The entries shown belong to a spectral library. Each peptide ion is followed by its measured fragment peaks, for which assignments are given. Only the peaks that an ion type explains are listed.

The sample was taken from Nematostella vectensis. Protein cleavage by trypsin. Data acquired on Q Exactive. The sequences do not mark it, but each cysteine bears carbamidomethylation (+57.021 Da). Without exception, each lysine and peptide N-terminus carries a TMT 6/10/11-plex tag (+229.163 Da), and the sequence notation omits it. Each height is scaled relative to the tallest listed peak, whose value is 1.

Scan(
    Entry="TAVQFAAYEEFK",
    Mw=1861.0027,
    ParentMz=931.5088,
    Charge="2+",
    ms2=[(230.169,1.000,"whole tag"),(402.254,0.547,"b2"),(629.380,0.498,"b4"),(501.322,0.494,"b3"),(376.274,0.385,"y1"),(776.447,0.346,"b5"),(331.216,0.339,"b1"),(523.343,0.306,"y2"),(847.484,0.302,"b6"),(918.521,0.286,"b7"),(1015.526,0.265,"y6"),(1086.564,0.241,"y7"),(944.488,0.236,"y5"),(1233.632,0.233,"y8"),(652.384,0.225,"y3"),(781.426,0.202,"y4"),(473.327,0.174,"a3"),(1361.688,0.160,"y9"),(374.258,0.133,"a2"),(303.222,0.124,"a1"),(1339.670,0.120,"b10"),(1081.585,0.113,"b8"),(1210.626,0.111,"b9"),(748.452,0.107,"a5"),(136.075,0.092,"Y immonium"),(1460.763,0.087,"y10"),(601.385,0.084,"a4"),(1531.793,0.080,"y11"),(1344.665,0.063,"y9-NH3"),(120.081,0.059,"F immonium"),(384.243,0.055,"b2-H2O"),(1486.734,0.043,"b11"),(1053.591,0.037,"a8"),(763.416,0.029,"y4-H2O"),(819.490,0.029,"a6"),(1343.672,0.027,"y9-H2O"),(634.376,0.027,"y3-H2O"),(228.134,0.025,"internal-VQ")]
)
Probability: 0.99